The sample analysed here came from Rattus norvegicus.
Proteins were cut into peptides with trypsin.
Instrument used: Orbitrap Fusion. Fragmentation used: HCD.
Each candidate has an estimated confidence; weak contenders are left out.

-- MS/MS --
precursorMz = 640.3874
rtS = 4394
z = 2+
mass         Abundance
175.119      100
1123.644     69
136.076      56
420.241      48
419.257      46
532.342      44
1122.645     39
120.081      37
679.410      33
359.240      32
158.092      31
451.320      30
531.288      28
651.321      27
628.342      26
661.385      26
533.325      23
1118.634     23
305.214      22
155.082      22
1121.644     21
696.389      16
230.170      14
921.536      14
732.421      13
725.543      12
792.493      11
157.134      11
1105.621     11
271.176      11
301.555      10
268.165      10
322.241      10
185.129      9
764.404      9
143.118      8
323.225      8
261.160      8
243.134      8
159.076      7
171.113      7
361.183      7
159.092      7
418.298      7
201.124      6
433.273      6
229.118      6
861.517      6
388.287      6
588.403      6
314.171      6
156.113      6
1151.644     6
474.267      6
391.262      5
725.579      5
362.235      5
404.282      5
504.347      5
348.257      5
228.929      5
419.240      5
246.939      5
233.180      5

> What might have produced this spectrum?
[TMTpro]-NLFLEALR (98%)

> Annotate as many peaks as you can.
y(1) 175.119, b(1) 419.257, b(2) 532.342, Imm-F 120.081, b(3) 679.410, y(3) 359.240, y(1)-NH3 158.092, tag ion 305.214, b(5) 921.536, b(4) 792.493, y(2)-NH3 271.176, y(7) 861.517, internal LEA 314.171, a(1) 391.262, a(2) 504.347

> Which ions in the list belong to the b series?
b1, b2, b3, b4 and b5.

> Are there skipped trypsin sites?
No.